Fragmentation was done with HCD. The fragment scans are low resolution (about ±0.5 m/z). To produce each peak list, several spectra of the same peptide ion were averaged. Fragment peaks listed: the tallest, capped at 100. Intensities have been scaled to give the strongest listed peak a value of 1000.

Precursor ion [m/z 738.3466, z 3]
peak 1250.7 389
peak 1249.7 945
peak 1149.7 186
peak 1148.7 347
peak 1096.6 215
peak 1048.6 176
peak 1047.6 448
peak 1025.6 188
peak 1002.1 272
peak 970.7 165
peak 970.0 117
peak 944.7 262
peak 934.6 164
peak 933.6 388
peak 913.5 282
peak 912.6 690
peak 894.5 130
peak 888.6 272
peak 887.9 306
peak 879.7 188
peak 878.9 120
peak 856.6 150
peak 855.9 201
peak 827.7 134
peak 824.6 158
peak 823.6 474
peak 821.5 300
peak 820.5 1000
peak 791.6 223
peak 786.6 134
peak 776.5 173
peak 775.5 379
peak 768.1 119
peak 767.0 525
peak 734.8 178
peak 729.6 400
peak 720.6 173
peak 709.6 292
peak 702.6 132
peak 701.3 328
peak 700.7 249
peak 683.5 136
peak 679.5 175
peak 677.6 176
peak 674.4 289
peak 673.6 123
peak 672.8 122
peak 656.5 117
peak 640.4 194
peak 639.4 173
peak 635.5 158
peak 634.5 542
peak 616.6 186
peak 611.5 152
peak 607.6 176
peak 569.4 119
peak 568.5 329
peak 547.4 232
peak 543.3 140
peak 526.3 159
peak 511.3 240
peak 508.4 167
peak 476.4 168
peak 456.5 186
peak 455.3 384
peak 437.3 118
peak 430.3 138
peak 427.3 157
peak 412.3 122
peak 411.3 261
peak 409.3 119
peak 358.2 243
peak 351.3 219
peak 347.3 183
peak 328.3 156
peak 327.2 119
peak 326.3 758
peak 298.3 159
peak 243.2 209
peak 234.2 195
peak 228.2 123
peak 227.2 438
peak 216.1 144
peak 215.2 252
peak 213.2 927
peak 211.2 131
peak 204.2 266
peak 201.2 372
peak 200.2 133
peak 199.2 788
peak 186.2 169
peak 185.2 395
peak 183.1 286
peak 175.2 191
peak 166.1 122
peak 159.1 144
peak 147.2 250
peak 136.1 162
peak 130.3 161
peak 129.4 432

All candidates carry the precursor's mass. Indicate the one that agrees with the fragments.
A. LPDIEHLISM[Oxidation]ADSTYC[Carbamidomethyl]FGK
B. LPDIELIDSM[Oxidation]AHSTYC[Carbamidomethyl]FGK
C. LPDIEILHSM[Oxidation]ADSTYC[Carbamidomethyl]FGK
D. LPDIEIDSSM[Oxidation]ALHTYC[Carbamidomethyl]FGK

D: LPDIEIDSSM[Oxidation]ALHTYC[Carbamidomethyl]FGK.

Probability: 99%
Fragment assignments: 136.1: imm. Y, 147.2: y1, 204.2: y2, 211.2: b2, 298.3: a3, 326.3: b3, 351.3: y3, 511.3: y4, 568.5: b5, 569.4: b5+i, 674.4: y5, 709.6: y12^2, 767.0: y13^2, 775.5: y6, 776.5: y6+i, 823.6: y14^2, 887.9: y15^2, 894.5: y7-H2O, 912.6: y7, 913.5: y7+i, 944.7: y16^2, 970.7: b9, 1002.1: y17^2, 1025.6: y8, 1096.6: y9